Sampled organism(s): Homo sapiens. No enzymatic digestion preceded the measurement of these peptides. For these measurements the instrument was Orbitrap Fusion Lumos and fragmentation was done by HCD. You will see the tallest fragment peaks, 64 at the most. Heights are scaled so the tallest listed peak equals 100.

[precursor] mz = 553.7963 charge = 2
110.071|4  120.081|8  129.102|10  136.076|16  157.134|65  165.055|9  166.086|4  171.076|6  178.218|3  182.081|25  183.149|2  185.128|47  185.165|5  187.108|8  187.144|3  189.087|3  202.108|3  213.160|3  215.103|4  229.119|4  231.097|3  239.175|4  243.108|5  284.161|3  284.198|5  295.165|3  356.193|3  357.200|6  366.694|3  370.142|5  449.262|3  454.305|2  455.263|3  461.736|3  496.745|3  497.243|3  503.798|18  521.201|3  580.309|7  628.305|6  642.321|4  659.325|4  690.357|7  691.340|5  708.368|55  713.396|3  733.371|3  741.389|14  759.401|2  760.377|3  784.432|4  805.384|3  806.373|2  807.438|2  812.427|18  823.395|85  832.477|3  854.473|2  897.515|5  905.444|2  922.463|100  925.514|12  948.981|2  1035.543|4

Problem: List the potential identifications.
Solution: ALVDQRELY, 99%

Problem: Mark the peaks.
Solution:
922.463: y7
823.395: y6
157.134: a2
708.368: y5
185.128: b2
182.081: y1
812.427: b7
136.076: immonium Y
925.514: b8
187.108: internal-VD-CO
580.309: y4
690.357: y5-H2O
897.515: a8
185.165: internal-LV-CO
284.198: b3
691.340: y5-NH3
215.103: internal-VD
784.432: a7
1035.543: y8
805.384: y6-H2O
295.165: y2
461.736: y7^2
213.160: internal-LV
806.373: y6-NH3
905.444: y7-NH3

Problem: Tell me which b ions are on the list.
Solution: b2, b3, b7 and b8.